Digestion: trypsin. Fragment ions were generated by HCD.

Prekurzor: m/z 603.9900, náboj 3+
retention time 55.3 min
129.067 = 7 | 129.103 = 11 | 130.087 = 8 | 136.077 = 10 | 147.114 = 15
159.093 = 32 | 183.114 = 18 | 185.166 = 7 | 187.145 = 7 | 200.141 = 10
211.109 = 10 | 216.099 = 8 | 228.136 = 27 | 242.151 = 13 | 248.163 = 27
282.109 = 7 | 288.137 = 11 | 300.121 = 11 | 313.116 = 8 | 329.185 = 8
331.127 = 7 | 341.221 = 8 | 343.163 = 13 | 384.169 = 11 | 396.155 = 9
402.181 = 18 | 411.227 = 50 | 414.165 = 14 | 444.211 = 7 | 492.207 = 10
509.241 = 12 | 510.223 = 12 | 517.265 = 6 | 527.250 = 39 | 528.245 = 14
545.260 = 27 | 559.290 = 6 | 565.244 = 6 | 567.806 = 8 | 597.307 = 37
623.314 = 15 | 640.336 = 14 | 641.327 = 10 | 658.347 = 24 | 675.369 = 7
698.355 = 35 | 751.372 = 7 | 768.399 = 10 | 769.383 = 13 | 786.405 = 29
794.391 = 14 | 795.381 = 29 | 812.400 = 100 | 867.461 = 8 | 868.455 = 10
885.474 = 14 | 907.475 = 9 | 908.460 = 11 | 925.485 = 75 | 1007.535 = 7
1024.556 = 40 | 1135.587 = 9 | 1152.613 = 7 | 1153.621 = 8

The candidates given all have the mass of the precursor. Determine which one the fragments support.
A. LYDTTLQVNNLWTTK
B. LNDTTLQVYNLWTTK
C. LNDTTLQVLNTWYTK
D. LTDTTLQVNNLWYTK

C - LNDTTLQVLNTWYTK. Matched b and y ions: 2 for A, 12 for B, 16 for C and 4 for D.

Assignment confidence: 99%
Fragment ions:
- 147.114: y1
- 248.163: y2
- 411.227: y3
- 597.307: y4
- 698.355: y5
- 812.400: y6
- 925.485: y7
- 1024.556: y8
- 1152.613: y9
- 228.136: b2
- 343.163: b3
- 444.211: b4
- 545.260: b5
- 658.347: b6
- 786.405: b7
- 885.474: b8
- 129.103: y1-H2O
- 130.087: y1-NH3
- 794.391: y6-H2O
- 795.381: y6-NH3
- 907.475: y7-H2O
- 908.460: y7-NH3
- 1007.535: y8-NH3
- 1135.587: y9-NH3
- 567.806: y9-H2O^2+
- 675.369: y11-NH3^2+
- 211.109: b2-NH3
- 527.250: b5-H2O
- 640.336: b6-H2O
- 768.399: b7-H2O
- 769.383: b7-NH3
- 867.461: b8-H2O
- 868.455: b8-NH3
- 200.141: a2
- 517.265: a5
- 216.099: internal NT
- 242.151: internal LQ
- 288.137: internal TW
- 313.116: internal NDT-H2O
- 329.185: internal LNT
- 331.127: internal NDT
- 341.221: internal LQV
- 384.169: internal NTW-H2O
- 402.181: internal NTW
- 565.244: internal NTWY
- 136.077: immonium Y
- 159.093: immonium W
- 1153.621: y9 iso1